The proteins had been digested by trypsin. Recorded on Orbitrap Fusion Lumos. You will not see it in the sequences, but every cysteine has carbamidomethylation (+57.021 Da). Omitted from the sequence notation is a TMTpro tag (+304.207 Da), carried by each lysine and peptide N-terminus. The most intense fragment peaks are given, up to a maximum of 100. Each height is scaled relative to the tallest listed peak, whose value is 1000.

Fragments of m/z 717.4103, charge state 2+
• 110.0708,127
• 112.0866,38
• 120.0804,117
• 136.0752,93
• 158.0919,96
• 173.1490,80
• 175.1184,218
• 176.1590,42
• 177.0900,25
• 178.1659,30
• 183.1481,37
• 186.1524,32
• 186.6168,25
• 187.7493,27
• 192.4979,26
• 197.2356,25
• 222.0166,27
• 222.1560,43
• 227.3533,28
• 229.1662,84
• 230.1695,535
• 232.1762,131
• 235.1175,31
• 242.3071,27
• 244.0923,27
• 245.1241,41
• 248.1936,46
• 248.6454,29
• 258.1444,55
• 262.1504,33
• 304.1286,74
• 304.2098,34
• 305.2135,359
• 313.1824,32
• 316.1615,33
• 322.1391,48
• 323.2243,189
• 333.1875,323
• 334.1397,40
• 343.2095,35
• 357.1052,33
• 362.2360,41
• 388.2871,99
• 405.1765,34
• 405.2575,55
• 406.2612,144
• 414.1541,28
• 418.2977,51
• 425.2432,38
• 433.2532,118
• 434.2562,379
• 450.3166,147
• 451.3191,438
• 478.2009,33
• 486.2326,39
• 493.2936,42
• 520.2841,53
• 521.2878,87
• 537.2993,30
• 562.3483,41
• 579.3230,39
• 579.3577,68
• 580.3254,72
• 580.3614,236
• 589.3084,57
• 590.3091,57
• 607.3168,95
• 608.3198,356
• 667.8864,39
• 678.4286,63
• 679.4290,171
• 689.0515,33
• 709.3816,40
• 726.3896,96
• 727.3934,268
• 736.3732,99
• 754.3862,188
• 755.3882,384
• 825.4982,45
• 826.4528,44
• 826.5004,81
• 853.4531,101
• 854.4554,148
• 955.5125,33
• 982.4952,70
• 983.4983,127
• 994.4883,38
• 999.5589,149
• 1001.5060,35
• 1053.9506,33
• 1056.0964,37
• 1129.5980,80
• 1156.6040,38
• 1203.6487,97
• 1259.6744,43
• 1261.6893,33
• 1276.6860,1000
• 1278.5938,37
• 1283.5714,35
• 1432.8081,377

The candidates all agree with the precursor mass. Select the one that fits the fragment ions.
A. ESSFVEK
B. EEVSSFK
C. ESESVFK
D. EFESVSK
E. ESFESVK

A (ESSFVEK). Ion types: b and y; matched: 10 for A, 3 for B, 4 for C, 3 for D and 4 for E.

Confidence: very high
Peaks accounted for: 120.0804 (imm(F)), 304.1286 (internal SSF-H2O), 305.2135 (intact tag), 322.1391 (internal SSF), 406.2612 (a1), 434.2562 (b1), 451.3191 (y1), 493.2936 (a2), 521.2878 (b2), 562.3483 (y2-H2O), 580.3254 (a3), 580.3614 (y2), 590.3091 (b3-H2O), 608.3198 (b3), 679.4290 (y3), 727.3934 (a4), 755.3882 (b4), 826.5004 (y4), 854.4554 (b5), 983.4983 (b6)